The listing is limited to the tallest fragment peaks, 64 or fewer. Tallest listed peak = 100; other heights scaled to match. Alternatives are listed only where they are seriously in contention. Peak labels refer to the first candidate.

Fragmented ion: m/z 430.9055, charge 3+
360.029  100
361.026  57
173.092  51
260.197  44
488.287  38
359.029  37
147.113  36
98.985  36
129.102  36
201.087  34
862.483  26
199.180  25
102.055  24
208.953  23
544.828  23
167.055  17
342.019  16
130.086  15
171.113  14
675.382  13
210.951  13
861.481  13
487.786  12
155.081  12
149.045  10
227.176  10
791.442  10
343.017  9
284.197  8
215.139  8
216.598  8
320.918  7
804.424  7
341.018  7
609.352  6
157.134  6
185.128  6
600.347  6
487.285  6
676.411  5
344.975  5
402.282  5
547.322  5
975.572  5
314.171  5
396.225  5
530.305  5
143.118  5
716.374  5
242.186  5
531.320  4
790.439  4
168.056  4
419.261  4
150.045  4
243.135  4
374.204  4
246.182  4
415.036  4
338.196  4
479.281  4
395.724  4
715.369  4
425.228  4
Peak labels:
Imm-E	102.055
y1-H2O	129.102
y1-NH3	130.086
y1	147.113
y6 2+	338.196
b4	374.204
y3	402.282
prec-NH3 3+	425.228
b5	487.285
y4	531.320
y5-H2O	600.347
y6	675.382
y7	804.424
Call: KGSTLEGSEVRK - probable
Mods: none; Theoretical neutral mass: 1289.6939 Da; Precursor mass error: +0.6 ppm; Share of listed intensity explained: 17%; Bond coverage: 6 of 11; Order not fixed by the main ion series: K1-T4, G7-S8, V10-R11
Probably mixed in: AEIIADKQSGKK (3+, m/z 429.91): b2 201.087, b3 314.171, y4 419.261, y5 547.322, y7 790.439, y8 861.481

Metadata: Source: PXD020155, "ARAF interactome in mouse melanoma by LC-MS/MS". Sampled organism(s): Mus musculus. The sample: strain: NRAS-mutated mouse melanoma cells; material: cultured melanoma cells; medium: HAM F-12 with 10% fetal bovine serum; extract: anti-ARAF immunoprecipitation, on-bead tryptic digest. Proteolysis: trypsin. How were the spectra acquired? On Q Exactive HF-X, using HCD.